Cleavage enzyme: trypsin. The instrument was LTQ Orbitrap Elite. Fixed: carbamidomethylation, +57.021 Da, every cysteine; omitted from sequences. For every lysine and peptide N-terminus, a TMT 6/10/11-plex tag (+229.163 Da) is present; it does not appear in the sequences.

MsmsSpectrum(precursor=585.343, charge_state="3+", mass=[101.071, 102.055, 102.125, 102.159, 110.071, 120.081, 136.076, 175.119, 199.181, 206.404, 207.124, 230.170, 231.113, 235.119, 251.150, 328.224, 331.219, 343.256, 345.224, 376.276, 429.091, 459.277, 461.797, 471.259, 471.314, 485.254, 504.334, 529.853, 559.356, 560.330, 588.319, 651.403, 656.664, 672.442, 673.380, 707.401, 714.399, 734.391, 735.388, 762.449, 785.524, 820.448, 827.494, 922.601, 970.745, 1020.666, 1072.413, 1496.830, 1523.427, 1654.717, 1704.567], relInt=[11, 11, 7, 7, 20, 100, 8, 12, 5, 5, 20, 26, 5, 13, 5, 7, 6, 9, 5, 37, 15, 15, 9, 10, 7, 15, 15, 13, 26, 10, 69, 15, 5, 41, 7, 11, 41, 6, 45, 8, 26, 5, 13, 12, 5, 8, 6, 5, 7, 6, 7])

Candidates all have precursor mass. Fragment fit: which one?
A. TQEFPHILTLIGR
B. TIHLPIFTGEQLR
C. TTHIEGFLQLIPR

A, sequence TQEFPHILTLIGR. Counting the matched b and y ions gives 11 for A, 2 for B and 2 for C.

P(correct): 0.99
Annotation:
- 120.081: immonium F
- 588.319: b3
- 735.388: b4
- 672.442: y6
- 559.356: y5
- 785.524: y7
- 230.170: whole tag
- 110.071: immonium H
- 207.124: int. PH-28
- 459.277: b2
- 485.254: b6^2+
- 235.119: int. PH
- 175.119: y1
- 102.055: immonium E
- 101.071: immonium Q
- 560.330: a3
- 461.797: y8^2+
- 328.224: int. ILT
- 331.219: b1
- 251.150: int. HI
- 345.224: y3